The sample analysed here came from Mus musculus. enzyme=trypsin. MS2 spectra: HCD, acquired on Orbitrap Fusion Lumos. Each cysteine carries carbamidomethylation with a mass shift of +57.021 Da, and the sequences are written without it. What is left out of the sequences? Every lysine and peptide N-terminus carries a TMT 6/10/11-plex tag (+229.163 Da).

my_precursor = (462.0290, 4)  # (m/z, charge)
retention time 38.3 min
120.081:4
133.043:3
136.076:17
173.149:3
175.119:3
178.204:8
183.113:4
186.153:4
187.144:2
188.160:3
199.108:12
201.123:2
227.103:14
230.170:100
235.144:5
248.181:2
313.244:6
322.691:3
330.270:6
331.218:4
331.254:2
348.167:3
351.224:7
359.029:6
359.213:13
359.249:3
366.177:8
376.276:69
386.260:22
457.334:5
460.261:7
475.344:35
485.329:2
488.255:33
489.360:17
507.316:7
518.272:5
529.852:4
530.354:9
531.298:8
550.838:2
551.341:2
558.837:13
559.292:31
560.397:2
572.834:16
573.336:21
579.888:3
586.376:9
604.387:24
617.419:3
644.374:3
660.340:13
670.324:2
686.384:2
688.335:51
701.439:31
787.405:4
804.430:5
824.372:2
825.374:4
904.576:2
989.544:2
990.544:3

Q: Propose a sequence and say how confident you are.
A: EEAEVKPEVK (confidence 0.99)

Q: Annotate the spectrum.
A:
mz,ion
376.276,y1
475.344,y2
604.387,y3
701.439,y4
351.224,y4²⁺
529.852,y5²⁺
359.213,b1
488.255,b2
559.292,b3
688.335,b4
787.405,b5
572.834,b6²⁺
359.249,y1-NH3
457.334,y2-H2O
586.376,y3-H2O
670.324,b4-H2O
331.218,a1
460.261,a2
531.298,a3
660.340,a4
199.108,int. PE-CO
227.103,int. PE
230.170,whole tag
573.336,b6²⁺ M+1

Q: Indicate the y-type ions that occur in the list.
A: y1, y2, y3, y4 and y5.

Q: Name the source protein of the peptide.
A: Eukaryotic translation initiation factor 3 subunit J-A (Eif3j1, Q3UGC7), residues 64 to 73; number of other genes with the same peptide: 2.

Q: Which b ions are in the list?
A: b1, b2, b3, b4, b5 and b6.

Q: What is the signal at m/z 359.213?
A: m/z 359.213 is due to b1, that is, the first residue (E), charge 1+.